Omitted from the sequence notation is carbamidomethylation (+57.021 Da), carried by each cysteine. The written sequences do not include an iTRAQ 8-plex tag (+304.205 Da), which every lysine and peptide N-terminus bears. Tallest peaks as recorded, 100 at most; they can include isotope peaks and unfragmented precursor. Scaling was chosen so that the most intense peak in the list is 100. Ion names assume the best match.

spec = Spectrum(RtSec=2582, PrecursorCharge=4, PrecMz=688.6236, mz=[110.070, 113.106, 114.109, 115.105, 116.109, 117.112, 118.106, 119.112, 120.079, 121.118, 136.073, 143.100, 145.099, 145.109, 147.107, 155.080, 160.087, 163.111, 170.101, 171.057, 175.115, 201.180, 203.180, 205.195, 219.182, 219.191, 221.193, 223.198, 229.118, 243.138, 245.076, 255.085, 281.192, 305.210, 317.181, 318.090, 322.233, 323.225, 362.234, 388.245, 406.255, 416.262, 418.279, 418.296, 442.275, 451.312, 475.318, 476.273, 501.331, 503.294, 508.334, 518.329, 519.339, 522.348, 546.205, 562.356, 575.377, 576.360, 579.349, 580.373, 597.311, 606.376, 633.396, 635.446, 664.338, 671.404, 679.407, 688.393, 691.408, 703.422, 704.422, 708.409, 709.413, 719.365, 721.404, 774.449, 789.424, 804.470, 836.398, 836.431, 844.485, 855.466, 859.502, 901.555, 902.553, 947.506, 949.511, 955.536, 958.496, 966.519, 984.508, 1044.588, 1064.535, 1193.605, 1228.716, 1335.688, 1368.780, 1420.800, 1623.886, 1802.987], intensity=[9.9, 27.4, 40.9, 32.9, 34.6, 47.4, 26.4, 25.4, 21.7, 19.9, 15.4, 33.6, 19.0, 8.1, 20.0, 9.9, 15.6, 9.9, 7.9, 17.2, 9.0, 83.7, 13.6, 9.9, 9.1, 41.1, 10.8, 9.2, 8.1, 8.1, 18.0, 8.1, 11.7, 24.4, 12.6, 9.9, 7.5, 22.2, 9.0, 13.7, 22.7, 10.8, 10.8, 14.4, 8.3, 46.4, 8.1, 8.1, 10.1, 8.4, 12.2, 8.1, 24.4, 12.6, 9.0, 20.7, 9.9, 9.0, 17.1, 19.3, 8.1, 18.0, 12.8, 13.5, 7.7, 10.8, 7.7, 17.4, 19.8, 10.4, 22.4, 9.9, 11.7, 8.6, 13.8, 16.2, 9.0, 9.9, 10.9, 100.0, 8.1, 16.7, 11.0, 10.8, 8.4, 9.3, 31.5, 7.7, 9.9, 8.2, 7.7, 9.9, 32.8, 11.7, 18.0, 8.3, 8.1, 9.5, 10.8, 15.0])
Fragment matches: 451.312 (y1), 708.409 (y3), 844.485 (y9(2+)), 1802.987 (y10), 406.255 (b1), 519.339 (b2), 606.376 (b3), 721.404 (b4), 836.431 (b5), 949.511 (b6), 1064.535 (b7), 1193.605 (b8), 562.356 (y2-18), 966.519 (y5-18), 501.331 (b2-18), 318.090 (int(SDD)), 575.377 (int(AAK)), 691.408 (int(KEF-18)), 704.422 (int(EAAK)), 709.413 (int(KEF)), 305.210 (tag ion), 113.106 (reporter), 114.109 (reporter), 115.105 (reporter), 116.109 (reporter), 117.112 (reporter), 118.106 (reporter), 119.112 (reporter), 121.118 (reporter)
Plausible peptides:
1. TLSDDLDEAAKEFQEK, 99%
Mods: only the fixed ones
Calculated monoisotopic mass: 2750.4742 Da
Protein match: RNA cytidine acetyltransferase (Nat10, Q8K224)
Location: 932-947
Taxon: Mus musculus
Precursor neutral mass: 2750.465 Da

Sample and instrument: The sample analysed here came from Mus musculus. Recorded for this sample: material: cultured fibroblast cells; time: 24 h treatment; medium: DMEM with 10% fetal bovine serum; mixed in run: normal NIH-3T3 and Ras-transformed NIH-3T3 cells treated with vehicle (DMSO), geldanamycin, PU-H71 or pochoxime A. Digestion protease: trypsin. Recorded on TripleTOF 5600.